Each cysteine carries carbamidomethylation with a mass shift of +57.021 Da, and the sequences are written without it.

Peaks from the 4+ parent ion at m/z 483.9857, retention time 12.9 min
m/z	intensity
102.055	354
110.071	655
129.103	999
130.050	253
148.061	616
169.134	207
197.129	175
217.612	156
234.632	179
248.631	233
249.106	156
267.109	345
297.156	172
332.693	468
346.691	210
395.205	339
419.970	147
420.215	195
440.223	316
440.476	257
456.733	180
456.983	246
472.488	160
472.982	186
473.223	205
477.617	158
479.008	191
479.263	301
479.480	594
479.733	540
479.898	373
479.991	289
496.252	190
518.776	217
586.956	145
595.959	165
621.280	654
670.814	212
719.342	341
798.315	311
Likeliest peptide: HEKTPVSEKVTKCCTE (high)
Formula: C79H133N23O29S2
Backbone bonds with an ion: 9 of 15
Protein: Albumin (ALB, P02769)
Location: 487-502
Measured neutral mass: 1931.914 Da
Residues the ladder does not order: H1-E2, S7-K9, T11-C14
Annotated peaks: 102.06 = Imm-E; 110.07 = Imm-H; 130.05 = y1-H2O; 148.06 = y1; 169.13 = internal PV-CO; 197.13 = internal PV; 248.63 = b4^2+; 249.11 = y2; 267.11 = b2; 297.16 = b5^2+; 346.69 = b6^2+; 395.21 = b3; 479.48 = prec-H2O^4+; 479.73 = prec-NH3^4+; 479.90 = y12^3+; 496.25 = b4; 518.78 = b9^2+; 595.96 = b15^3+; 621.28 = y10^2+; 670.81 = y11^2+; 719.34 = y12^2+; 798.32 = y6

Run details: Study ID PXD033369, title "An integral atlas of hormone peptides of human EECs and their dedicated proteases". In terms of species, the sample is from Homo sapiens. Human ileum-derived organoids with doxycycline-inducible NEUROG3 were differentiated into enteroendocrine cells to study prohormone processing. CRISPR-Cas9 knockouts of hormone-processing proteases (PCSK1, PCSK2, PCSK1/PCSK2, CPE, CPB1 and others) were compared with parental and wild-type sibling clones by peptidomics of intracellular lysates and stimulated secretomes, in technical triplicates. Conditions of this sample: genotype: wild type. Enzyme field: none; sample not digested. Data were collected on Orbitrap Exploris 480.